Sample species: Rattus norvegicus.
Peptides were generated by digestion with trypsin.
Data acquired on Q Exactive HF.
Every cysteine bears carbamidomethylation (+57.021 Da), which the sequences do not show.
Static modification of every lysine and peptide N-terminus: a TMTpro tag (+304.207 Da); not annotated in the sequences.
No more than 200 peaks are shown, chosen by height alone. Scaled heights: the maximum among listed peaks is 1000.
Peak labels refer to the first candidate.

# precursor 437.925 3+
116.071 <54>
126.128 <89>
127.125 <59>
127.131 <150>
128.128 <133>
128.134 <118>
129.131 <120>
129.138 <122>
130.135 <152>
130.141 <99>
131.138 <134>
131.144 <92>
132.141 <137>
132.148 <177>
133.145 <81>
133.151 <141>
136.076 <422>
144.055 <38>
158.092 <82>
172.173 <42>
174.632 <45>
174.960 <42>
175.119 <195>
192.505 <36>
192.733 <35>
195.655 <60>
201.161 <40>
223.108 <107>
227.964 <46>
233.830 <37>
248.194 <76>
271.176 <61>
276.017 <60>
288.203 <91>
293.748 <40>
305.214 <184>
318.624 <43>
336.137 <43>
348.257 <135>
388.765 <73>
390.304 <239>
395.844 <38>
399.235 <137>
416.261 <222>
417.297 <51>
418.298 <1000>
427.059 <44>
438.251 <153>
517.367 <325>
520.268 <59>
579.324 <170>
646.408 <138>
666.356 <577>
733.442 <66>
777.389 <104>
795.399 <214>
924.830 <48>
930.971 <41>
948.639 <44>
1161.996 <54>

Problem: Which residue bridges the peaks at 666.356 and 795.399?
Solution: The step is 129.043; glutamate (E) has residue mass 129.043 and matches it.

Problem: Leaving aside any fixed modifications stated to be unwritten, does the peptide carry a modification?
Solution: No.

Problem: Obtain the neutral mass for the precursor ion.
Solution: 1310.753 Da, the result of (m/z minus 1.00728) times 3.

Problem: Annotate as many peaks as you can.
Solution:
ion	m/z
y(1)	175.119
y(2)	288.203
y(3)	416.261
y(4)	579.324
y(5)	666.356
y(6)	795.399
b(1)	418.298
b(2)	517.367
b(3)	646.408
b(4)	733.442
y(1)-NH3	158.092
y(2)-NH3	271.176
y(3)-NH3	399.235
y(6)-H2O	777.389
a(1)	390.304
imm Y	136.076
cleaved tag	305.214
tag reporter	126.128
tag reporter	127.125
tag reporter	127.131
tag reporter	128.128
tag reporter	128.134
tag reporter	129.131
tag reporter	129.138
tag reporter	130.135
tag reporter	130.141
tag reporter	131.138
tag reporter	131.144
tag reporter	132.141
tag reporter	132.148
tag reporter	133.145
tag reporter	133.151

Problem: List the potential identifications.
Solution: IVESYQIR
Confidence: almost certain, 99%

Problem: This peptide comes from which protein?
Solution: Contactin-1 (Cntn1, Q63198), residues 838 to 845.

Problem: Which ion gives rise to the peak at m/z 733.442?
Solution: Assignment for m/z 733.442: b(4), i.e. the first 4 residues (IVES), charge 1+.